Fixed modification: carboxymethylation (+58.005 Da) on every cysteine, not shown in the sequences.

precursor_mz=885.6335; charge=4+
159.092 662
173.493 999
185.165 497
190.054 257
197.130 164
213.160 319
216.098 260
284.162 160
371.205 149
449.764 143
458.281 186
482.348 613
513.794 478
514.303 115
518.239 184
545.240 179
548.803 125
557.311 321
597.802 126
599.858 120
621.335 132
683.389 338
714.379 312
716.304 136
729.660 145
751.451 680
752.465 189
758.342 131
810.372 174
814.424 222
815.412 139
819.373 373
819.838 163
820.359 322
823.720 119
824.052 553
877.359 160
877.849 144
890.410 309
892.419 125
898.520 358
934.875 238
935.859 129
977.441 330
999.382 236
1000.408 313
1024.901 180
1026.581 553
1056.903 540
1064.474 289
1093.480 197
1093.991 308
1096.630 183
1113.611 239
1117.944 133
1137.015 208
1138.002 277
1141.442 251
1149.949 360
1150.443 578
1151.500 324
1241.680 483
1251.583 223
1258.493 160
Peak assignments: {"371.205": "y3 +SHK", "518.239": "y4 +M[Oxidation]", "819.373": "y7 +SDV", "890.410": "y8 +A", "977.441": "y9 +S", "1064.474": "y10 +S", "1151.500": "y11 +S", "819.838": "y15²⁺", "877.359": "y16²⁺ +D", "934.875": "y17²⁺ +D", "999.382": "y18²⁺ +E", "1056.903": "y19²⁺ +D", "1149.949": "y20²⁺ +W", "213.160": "b2 +VL", "482.348": "b4 +LR", "751.451": "b7 +PGD", "898.520": "b8 +F", "449.764": "b8²⁺", "1026.581": "b9 +Q", "513.794": "b9²⁺", "1113.611": "b10 +S", "557.311": "b10²⁺", "1241.680": "b11 +Q", "621.335": "b11²⁺", "714.379": "b12²⁺ +W", "1024.901": "y19-CH4SO²⁺", "1117.944": "y20-CH4SO²⁺", "1141.442": "y20-NH3²⁺", "548.803": "b10-NH3²⁺", "185.165": "a2", "216.098": "internal QS", "545.240": "internal PGDFQ", "159.092": "imm W", "1150.443": "y20²⁺ isotope"}
Call: VLLRPGDFQSQWDEDDNEDESSSASDVM[Oxidation]SHK (confidence 0.99)
Modifications: oxidation on M28
Molecular formula: C146H219N41O60S
Theoretical neutral mass: 3538.5067 Da
Explained intensity: 62%
Cleavages seen: 19 of 30
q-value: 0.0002
Species: Homo sapiens
Observed mass: 3538.505 Da
Order taken from the database: V1-L2, L3-R4, P5-D7, N17-E20, S25-V27, S29-K31

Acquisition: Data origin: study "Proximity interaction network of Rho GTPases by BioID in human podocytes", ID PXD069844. Organism of origin: Homo sapiens. Recorded for this sample: material: immortalized podocytes, streptavidin pulldown; treatment: BioID bait Rac1; genotype: wild type. Cleaved with trypsin. Analysis was carried out on Orbitrap Fusion.